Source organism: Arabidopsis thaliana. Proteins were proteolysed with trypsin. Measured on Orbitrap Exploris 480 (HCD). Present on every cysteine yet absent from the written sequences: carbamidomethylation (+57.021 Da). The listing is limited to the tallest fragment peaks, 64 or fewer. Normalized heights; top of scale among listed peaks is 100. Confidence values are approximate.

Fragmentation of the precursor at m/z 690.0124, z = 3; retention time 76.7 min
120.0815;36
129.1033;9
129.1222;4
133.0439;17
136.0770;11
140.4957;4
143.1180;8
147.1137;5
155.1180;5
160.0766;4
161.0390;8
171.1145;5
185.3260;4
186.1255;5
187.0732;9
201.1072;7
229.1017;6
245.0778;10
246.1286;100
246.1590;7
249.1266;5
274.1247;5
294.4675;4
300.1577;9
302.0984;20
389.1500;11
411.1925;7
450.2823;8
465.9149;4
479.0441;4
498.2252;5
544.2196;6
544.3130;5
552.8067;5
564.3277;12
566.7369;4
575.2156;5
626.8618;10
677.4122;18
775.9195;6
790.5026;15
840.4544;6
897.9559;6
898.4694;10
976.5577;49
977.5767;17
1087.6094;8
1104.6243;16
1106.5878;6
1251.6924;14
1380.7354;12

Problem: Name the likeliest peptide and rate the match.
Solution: {"CIDEGIEFQGELLNFRK": "99%"}

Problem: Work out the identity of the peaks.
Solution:
mz,ion
120.08,imm F
129.10,y1-H2O
133.04,a1
143.12,GI-CO internal
147.11,y1
171.11,GI internal
187.07,EG internal
245.08,DE internal
246.13,a2
274.12,b2
300.16,EGI internal
302.10,DEG internal
389.15,b3
450.28,y3
552.81,y9²⁺
564.33,y4
575.22,b5
677.41,y5
775.92,y13²⁺
790.50,y6
840.45,y14²⁺
897.96,y15²⁺
976.56,y8
1087.61,y9-NH3
1104.62,y9
1251.69,y10
1380.74,y11

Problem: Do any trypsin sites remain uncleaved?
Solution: 1: after R16.

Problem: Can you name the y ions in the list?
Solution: y1, y3, y4, y5, y6, y8, y9, y10, y11, y13, y14 and y15.

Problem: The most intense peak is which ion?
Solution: The annotation at m/z 246.1286 is a2, which stands for the first 2 residues (CI), charge 1+, minus CO.